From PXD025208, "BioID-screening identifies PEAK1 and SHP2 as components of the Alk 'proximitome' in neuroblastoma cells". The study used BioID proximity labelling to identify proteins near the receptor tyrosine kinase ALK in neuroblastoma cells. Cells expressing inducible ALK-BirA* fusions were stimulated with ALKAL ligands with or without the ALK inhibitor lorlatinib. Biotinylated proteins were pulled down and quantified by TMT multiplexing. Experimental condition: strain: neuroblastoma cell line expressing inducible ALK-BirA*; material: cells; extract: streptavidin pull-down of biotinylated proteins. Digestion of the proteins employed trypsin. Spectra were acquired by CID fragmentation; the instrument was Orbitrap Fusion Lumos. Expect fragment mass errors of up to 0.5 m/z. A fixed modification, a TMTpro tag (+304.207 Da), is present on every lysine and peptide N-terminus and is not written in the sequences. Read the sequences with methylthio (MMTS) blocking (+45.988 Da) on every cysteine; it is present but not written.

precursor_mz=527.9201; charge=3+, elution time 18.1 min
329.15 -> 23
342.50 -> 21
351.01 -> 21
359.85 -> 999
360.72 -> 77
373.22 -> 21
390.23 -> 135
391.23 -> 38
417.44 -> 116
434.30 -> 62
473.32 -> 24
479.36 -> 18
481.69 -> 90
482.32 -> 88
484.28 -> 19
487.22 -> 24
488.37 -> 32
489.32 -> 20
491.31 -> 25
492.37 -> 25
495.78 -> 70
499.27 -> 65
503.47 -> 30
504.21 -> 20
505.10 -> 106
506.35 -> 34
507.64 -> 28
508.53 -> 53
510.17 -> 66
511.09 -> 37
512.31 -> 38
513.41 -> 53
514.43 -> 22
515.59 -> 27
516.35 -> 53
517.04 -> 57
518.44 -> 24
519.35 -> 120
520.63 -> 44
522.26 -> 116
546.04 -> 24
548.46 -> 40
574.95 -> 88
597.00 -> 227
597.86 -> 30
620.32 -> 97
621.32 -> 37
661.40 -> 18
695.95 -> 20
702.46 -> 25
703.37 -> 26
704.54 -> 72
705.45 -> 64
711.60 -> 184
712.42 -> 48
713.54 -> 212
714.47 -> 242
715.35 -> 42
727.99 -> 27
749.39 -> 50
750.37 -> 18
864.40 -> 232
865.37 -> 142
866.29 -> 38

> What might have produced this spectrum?
EGEEDGRDQSR, 99%

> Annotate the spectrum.
359.85 -> y6++, 373.22 -> y3-NH3+, 390.23 -> y3+, 391.23 -> y3+ isotope, 417.44 -> y7++, 434.30 -> b1+, 481.69 -> y8++, 487.22 -> y4-H2O+, 491.31 -> b2+, 505.10 -> y4+, 522.26 -> p-H2O+++, 574.95 -> y10++, 597.00 -> b8++, 620.32 -> b3+, 621.32 -> b3+ isotope, 661.40 -> y5+, 749.39 -> b4+, 750.37 -> b4+ isotope, 864.40 -> b5+, 865.37 -> b5+ isotope

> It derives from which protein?
Metastasis-associated protein MTA1 (MTA1, Q13330), residues 183 to 193.

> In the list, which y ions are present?
y3, y4, y5, y6, y7, y8 and y10.

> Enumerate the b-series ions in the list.
b1, b2, b3, b4, b5 and b8.

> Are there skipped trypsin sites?
1 missed, following R7.